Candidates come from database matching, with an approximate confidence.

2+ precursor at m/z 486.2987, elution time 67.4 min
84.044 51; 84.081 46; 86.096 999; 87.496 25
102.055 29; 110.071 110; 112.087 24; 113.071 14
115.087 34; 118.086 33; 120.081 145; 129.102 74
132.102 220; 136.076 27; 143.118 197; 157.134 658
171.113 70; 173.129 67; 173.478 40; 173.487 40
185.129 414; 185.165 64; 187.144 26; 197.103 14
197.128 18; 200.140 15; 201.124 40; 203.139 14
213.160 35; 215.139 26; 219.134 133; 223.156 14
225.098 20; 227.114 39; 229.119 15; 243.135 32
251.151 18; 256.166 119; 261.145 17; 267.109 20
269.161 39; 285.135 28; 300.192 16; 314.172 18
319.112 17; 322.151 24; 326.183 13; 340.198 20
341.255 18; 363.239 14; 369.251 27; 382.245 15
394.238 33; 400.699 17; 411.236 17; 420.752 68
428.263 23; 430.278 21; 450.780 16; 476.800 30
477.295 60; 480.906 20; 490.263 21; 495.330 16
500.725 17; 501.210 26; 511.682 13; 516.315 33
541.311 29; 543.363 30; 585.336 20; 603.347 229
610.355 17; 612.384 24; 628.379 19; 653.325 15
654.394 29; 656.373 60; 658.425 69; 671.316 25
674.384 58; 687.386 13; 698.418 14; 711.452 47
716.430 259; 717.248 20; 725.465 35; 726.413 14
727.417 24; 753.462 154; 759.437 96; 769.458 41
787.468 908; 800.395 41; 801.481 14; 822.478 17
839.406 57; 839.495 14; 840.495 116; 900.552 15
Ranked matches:
1) ALALSRVEL (confidence 99%)
Mass error: +1.8 ppm | Source protein: KIF-binding protein (KIFBP, Q96EK5) | Taxon: Homo sapiens | Precursor neutral mass: 970.583 Da
Fragment ions:
84.044,Imm-E-H2O
86.096,Imm-L/I
102.055,Imm-E
112.087,Imm-R-NH3
132.102,y1
157.134,a2
173.129,internal-LS-CO
185.129,b2
201.124,internal-LS
229.119,internal-VE
243.135,y2-H2O
256.166,b3
261.145,y2
341.255,a4
369.251,b4
394.238,y7++
420.752,b8++
428.263,internal-ALSR
450.780,y8++
477.295,prec-H2O++
516.315,y4
585.336,y5-H2O
603.347,y5
612.384,b6
698.418,y6-H2O
711.452,b7
716.430,y6
769.458,y7-H2O
787.468,y7
822.478,b8-H2O
840.495,b8
900.552,y8
Another precursor seems to contribute: GLFSHEPAL (2+, m/z 485.75): b2 171.113, y2 203.139, y3 300.192, y6 653.325, b6 671.316, y7 800.395, b8 839.406

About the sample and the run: Sample: Homo sapiens. Sample details: run type: fraction series; strain: SK-N-MC expressing HLA-A*02:01; material: cells; health: Ewing sarcoma; treatment: interferon gamma; dose: 100 IU/mL; time: 24 h; extract: HLA class I peptides (bb7.2 immunoprecipitation); fraction: 4. Was there a digestion step? No, the peptides were measured without protease treatment. Which instrument and fragmentation? Orbitrap Fusion and HCD.